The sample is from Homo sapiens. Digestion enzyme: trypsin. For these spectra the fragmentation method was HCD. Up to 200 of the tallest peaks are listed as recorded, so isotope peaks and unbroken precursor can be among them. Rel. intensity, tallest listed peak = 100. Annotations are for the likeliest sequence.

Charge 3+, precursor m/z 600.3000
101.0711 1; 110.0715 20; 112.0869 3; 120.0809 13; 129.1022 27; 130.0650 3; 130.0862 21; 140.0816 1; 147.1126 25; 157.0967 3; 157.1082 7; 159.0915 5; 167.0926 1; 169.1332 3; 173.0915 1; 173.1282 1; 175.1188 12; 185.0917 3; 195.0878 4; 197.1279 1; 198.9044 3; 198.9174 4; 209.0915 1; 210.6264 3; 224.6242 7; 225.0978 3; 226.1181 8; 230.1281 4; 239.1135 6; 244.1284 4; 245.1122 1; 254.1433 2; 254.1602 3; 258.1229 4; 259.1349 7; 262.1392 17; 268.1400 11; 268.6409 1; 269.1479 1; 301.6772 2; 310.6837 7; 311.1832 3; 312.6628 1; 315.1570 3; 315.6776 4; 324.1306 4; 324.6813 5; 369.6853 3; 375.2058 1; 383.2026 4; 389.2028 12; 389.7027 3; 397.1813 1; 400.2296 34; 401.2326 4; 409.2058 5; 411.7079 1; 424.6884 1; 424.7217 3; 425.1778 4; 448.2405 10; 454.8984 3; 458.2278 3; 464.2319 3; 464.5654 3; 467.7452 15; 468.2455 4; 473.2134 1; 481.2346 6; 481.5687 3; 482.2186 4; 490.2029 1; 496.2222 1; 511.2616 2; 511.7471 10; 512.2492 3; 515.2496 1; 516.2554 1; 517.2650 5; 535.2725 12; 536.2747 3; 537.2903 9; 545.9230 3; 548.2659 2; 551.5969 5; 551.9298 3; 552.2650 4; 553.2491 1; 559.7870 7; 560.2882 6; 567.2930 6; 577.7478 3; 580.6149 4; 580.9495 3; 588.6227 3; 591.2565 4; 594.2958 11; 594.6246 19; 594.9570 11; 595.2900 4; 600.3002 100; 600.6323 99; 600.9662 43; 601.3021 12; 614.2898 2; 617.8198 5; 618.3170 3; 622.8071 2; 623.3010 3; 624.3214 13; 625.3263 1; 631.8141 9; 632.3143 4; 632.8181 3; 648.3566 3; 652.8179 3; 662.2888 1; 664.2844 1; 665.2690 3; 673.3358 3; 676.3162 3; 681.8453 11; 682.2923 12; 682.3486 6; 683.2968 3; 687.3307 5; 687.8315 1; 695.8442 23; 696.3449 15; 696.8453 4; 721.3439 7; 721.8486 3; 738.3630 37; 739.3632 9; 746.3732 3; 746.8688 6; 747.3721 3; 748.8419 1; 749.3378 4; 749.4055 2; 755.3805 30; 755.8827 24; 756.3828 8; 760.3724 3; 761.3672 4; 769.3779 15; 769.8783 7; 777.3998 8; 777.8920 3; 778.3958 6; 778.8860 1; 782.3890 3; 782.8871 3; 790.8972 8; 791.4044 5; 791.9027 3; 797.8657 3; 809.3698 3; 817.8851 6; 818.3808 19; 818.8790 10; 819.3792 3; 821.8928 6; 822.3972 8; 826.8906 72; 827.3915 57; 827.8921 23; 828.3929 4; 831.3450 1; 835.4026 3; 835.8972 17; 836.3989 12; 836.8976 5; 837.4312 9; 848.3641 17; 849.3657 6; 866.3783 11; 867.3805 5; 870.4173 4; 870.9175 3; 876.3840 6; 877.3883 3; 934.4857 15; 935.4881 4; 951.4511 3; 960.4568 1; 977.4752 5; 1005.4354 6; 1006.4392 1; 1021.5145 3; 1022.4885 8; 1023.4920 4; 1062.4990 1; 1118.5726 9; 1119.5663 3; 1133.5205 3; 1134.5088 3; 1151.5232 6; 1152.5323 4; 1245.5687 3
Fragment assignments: 101.0711 imm(Q), 110.0715 imm(H), 112.0869 imm(R-NH3), 120.0809 imm(F), 129.1022 y1-H2O+, 130.0862 y1-NH3+, 147.1126 y1+, 167.0926 int GH-CO, 195.0878 int GH, 224.6242 b4++, 225.0978 int HS, 244.1284 y2-H2O+, 245.1122 y2-NH3+, 254.1602 b2+, 259.1349 b5-H2O++, 262.1392 y2+, 268.1400 b5++, 268.6409 b5++ isotope, 315.6776 b6-H2O++, 324.6813 b6++, 389.2028 b7++, 389.7027 b7++ isotope, 409.2058 y3+, 411.7079 y6++, 424.7217 b8++, 448.2405 b4+, 511.7471 y8++, 512.2492 y8++ isotope, 517.2650 b5-H2O+, 535.2725 b5+, 536.2747 b5+ isotope, 548.2659 y14+++, 567.2930 b10++, 594.2958 precursor-H2O+++, 594.6246 precursor-NH3+++, 594.9570 precursor-NH3+++ isotope, 595.2900 precursor-NH3+++ 2nd isotope, 600.3002 precursor+++, 600.6323 precursor+++ isotope, 600.9662 precursor+++ 2nd isotope, 601.3021 precursor+++ 3rd isotope, 622.8071 b11-H2O++, 623.3010 b11-NH3++, 631.8141 b11++, 632.3143 b11++ isotope, 632.8181 b11++ 2nd isotope, 648.3566 b6+, 687.3307 b12-NH3++, 687.8315 b12-NH3++ isotope, 695.8442 b12++, 696.3449 b12++ isotope, 696.8453 b12++ 2nd isotope, 749.4055 a7+, 760.3724 b7-NH3+, 769.3779 b13++, 769.8783 b13++ isotope, 777.3998 b7+, 817.8851 b14-H2O++, 818.3808 b14-NH3++, 818.8790 b14-NH3++ isotope, 819.3792 b14-NH3++ 2nd isotope, 821.8928 y14++, 822.3972 y14++ isotope, 826.8906 b14++, 827.3915 b14++ isotope, 827.8921 b14++ 2nd isotope, 828.3929 b14++ 3rd isotope, 951.4511 y7+, 960.4568 b9-NH3+, 977.4752 b9+, 1022.4885 y8+, 1023.4920 y8+ isotope, 1133.5205 y9-H2O+, 1134.5088 y9-NH3+, 1151.5232 y9+, 1152.5323 y9+ isotope
Suggested sequence: RPGHSLEAEREQFDK (very strong, 99%)
PTMs: none
Elemental formula: C76H119N25O26
Precursor error: +1.3 ppm
Intensity explained: 58%
Source protein: Huntingtin-interacting protein 1-related protein (HIP1R, O75146)
Location: 15-29
Species: Homo sapiens
Order not fixed by the main ion series: G3-H4